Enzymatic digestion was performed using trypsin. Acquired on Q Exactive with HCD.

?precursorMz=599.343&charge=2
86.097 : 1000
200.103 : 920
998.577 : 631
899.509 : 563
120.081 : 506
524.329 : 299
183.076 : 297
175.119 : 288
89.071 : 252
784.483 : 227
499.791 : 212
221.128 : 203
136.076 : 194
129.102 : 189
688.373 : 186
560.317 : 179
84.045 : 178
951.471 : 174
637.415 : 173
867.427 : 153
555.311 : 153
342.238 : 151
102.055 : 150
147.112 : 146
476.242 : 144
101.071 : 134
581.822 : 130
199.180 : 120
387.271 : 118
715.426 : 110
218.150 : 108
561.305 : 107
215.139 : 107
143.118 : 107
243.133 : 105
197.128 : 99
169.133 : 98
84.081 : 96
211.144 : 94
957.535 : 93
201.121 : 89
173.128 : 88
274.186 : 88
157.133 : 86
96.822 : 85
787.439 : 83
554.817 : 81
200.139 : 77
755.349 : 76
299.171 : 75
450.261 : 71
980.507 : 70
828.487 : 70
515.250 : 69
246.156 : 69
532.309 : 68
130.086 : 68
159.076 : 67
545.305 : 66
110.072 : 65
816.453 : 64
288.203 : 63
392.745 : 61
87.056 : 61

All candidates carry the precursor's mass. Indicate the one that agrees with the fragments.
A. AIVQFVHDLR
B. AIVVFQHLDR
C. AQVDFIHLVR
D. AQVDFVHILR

AQVDFIHLVR, option C. b and y ions matched to peaks: 2 for A, 1 for B, 13 for C and 11 for D.

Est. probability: 99%
Peaks accounted for: 84.045 imm(Q-NH3), 86.097 imm(L/I), 101.071 imm(Q), 110.072 imm(H), 120.081 imm(F), 175.119 y1, 183.076 b2-NH3, 200.103 b2, 274.186 y2, 299.171 b3, 387.271 y3, 392.745 y6(2+), 450.261 y7(2+), 499.791 y8(2+), 524.329 y4, 554.817 y9-H2O(2+), 555.311 y9-NH3(2+), 637.415 y5, 784.483 y6, 899.509 y7, 998.577 y8